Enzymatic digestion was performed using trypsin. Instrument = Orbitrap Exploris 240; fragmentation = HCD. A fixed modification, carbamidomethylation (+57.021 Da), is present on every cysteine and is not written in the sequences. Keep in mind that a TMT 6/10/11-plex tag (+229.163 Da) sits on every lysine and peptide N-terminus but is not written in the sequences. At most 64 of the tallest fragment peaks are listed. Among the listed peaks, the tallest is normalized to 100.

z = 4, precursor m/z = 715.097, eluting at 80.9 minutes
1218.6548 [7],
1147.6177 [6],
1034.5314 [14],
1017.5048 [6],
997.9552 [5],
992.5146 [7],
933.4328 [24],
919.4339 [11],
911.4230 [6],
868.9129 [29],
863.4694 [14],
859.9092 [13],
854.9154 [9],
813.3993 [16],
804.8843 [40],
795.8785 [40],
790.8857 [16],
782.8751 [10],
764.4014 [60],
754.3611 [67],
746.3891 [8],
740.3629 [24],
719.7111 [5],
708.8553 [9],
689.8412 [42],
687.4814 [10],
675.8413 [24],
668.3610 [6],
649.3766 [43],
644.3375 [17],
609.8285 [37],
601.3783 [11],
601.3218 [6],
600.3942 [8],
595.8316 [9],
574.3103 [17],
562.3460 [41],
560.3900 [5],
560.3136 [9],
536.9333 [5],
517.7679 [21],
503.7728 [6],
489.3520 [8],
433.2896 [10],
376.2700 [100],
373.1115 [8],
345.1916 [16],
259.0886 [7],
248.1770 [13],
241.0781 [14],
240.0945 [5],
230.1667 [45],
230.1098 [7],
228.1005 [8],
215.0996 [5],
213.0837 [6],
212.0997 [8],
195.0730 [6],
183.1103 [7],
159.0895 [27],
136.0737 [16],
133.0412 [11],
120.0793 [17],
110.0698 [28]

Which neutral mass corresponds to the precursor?
2856.359 Da, i.e. (m/z − 1.00728) × 4.

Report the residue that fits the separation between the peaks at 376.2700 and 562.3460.
The interval measures 186.0760 and matches tryptophan (W), residue mass 186.0793.

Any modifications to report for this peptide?
Nope.

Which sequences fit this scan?
DYRQLELACETQEEVDSWK
Assignment confidence: 99%
Competing matches: -

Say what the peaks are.
Imm-C(cam) (133.0412), Imm-Y (136.0737), Imm-W (159.0895), int TQ-H2O (212.0997), int VD (215.0996), int TQ (230.1098), whole tag (230.1667), int EE-H2O (241.0781), int EE (259.0886), b1 (345.1916), y1 (376.2700), b6²⁺ (517.7679), y2 (562.3460), b7²⁺ (574.3103), b8²⁺ (609.8285), y3 (649.3766), b9²⁺ (689.8412), y4-H2O (746.3891), b10²⁺ (754.3611), y4 (764.4014), b11-H2O²⁺ (795.8785), b11²⁺ (804.8843), b12-H2O²⁺ (859.9092), y5 (863.4694), b12²⁺ (868.9129), b13²⁺ (933.4328), y6 (992.5146), b14²⁺ (997.9552), b6-NH3 (1017.5048), b6 (1034.5314), b7 (1147.6177), b8 (1218.6548)

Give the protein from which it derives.
Dynamin-1 (Dnm1, P39053), residues 599 to 617.

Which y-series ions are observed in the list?
y1, y2, y3, y4, y5 and y6.

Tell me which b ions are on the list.
b1, b6, b7, b8, b9, b10, b11, b12, b13 and b14.